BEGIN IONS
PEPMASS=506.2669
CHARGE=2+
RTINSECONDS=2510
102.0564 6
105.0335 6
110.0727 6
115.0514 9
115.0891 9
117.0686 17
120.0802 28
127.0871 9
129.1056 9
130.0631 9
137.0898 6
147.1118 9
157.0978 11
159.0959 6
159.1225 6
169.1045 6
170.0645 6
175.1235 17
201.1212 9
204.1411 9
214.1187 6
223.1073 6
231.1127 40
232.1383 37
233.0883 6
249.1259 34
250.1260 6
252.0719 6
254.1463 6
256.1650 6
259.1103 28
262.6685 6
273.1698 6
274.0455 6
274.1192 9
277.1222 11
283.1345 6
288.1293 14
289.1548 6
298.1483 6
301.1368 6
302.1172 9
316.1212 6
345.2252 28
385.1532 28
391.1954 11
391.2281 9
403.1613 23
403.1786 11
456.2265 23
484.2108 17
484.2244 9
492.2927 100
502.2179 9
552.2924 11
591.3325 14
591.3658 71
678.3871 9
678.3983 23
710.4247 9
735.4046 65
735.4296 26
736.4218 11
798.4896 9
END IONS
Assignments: a1 = 102.0564, imm(F) = 120.0802, y1 = 175.1235, y2 = 232.1383, a2 = 249.1259, a2 M+1 = 250.1260, b2-H2O = 259.1103, b2 = 277.1222, b3-H2O = 316.1212, y3 = 345.2252, FGSV internal = 391.1954, b4-H2O = 403.1613, y4 = 492.2927, b5-H2O = 502.2179, y5 = 591.3658, y6 = 678.3983, y7 = 735.4046
Putative peptide: EFGSVFIGR
Conf.: 99%
Other candidates: none
Elemental formula: C47H70N12O13
Monoisotopic mass: 1010.5185 Da
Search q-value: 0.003
Measured neutral mass: 1010.519 Da

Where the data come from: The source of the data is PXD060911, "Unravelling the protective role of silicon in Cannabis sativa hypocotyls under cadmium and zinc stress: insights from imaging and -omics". The sample derives from Cannabis sativa. Conditions of this sample: material: hypocotyl; treatment: control. Proteolysis was carried out with trypsin. Instrument: TripleTOF 6600; fragmentation: CID.